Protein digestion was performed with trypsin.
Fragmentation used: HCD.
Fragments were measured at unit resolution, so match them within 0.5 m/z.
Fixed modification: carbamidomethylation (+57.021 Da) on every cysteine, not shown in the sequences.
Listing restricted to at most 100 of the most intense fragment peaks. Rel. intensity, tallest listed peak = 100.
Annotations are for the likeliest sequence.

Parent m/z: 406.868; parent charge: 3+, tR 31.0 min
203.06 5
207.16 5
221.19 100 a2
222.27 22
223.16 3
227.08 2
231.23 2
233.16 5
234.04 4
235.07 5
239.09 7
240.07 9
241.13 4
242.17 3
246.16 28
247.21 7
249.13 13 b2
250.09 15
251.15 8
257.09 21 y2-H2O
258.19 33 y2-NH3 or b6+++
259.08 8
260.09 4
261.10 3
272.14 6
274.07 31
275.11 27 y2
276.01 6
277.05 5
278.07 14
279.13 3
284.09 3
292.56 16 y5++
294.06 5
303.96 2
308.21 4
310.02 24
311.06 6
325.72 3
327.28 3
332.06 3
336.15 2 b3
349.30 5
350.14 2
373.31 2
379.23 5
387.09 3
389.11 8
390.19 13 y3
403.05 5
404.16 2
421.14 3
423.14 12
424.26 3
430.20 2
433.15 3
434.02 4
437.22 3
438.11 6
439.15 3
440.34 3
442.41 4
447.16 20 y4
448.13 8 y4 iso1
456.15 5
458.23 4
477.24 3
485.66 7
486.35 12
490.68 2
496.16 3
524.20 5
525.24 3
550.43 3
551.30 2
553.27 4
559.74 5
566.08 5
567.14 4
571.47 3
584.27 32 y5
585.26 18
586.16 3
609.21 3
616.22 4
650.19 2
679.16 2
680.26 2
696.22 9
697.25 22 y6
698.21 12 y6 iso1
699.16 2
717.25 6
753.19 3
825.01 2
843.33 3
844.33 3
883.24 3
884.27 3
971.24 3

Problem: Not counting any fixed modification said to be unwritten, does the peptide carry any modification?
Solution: No.

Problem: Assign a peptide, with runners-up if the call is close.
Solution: TFSWIHGDQK (confident, 99%)

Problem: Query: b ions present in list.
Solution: b2 and b3.